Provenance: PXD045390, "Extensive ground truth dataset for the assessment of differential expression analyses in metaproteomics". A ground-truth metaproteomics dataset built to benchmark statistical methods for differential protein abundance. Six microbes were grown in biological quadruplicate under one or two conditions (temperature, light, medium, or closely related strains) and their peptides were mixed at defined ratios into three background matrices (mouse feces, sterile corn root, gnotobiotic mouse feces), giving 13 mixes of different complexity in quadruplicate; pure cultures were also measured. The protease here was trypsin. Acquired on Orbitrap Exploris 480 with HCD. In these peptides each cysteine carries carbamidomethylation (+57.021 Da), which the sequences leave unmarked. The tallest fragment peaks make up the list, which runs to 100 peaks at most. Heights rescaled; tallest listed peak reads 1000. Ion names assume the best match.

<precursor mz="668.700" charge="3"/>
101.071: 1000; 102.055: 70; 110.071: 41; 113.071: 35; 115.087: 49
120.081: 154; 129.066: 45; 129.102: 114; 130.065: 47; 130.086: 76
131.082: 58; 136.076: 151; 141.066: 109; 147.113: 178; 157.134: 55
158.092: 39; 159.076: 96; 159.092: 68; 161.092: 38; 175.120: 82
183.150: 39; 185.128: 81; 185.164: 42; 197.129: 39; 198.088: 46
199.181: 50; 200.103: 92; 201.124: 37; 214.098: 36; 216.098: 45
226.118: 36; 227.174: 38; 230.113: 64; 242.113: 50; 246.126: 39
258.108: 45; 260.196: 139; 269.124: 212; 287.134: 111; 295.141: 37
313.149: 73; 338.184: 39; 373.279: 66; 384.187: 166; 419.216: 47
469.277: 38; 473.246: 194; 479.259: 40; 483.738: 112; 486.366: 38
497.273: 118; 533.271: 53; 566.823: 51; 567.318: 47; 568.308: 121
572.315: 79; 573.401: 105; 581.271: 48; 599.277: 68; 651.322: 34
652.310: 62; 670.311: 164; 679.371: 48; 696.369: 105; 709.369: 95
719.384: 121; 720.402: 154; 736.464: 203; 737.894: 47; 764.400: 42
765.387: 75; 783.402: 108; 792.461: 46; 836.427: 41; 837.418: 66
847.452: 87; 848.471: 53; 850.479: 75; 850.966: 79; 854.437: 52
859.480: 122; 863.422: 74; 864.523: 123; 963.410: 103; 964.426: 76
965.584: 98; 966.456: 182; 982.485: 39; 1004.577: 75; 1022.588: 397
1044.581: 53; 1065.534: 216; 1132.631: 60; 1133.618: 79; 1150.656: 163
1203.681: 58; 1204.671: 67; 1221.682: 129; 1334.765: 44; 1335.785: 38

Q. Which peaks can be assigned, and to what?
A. y1 +K (147.113), y2 +L (260.196), y3 +L (373.279), y4 +L (486.366), y5 +S (573.401), y6 +Y (736.464), y7 +Q (864.523), y9 +GT (1022.588), y10 +Q (1150.656), y11 +A (1221.682), y12 +L (1334.765), y17²⁺ (859.480), b2 +AS (159.076), b3 +Q (287.134), b4 +P (384.187), b7 +GSA (599.277), b8 +A (670.311), b9 +L (783.402), b10 +A (854.437), b11 +Q (982.485), y1-H2O (129.102), y1-NH3 (130.086), y9-H2O (1004.577), y10-H2O (1132.631), y10-NH3 (1133.618), y10-H2O²⁺ (566.823), y10-NH3²⁺ (567.318), y11-H2O (1203.681), y11-NH3 (1204.671), y17-H2O²⁺ (850.479), y17-NH3²⁺ (850.966), b2-H2O (141.066), b3-H2O (269.124), b7-H2O (581.271), b8-H2O (652.310), b9-H2O (765.387), b10-H2O (836.427), b10-NH3 (837.418), a2 (131.082), internal-AL-CO (157.134), internal-AL (185.128), internal-SQ-H2O (198.088), internal-AQ (200.103), internal-SL (201.124), internal-SQ (216.098), internal-QP (226.118), internal-TQ (230.113), internal-PGS (242.113), internal-SQP-H2O (295.141), internal-SQP (313.149), internal-PGSAAL (497.273), Q immonium (101.071), Y immonium (136.076)

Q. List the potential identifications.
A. ASQPGSAALAQGTQYSLLLK
Match confidence: 99%
Close rivals: none found
Probable second peptide in the scan: ILHEAGVPVGALQFVPGSGR (3+, m/z 668.70): y1 (175.120), b2 (227.174), y5 (473.246), y6 (572.315), y7 (719.384), b7 (720.402), b11 (1044.581)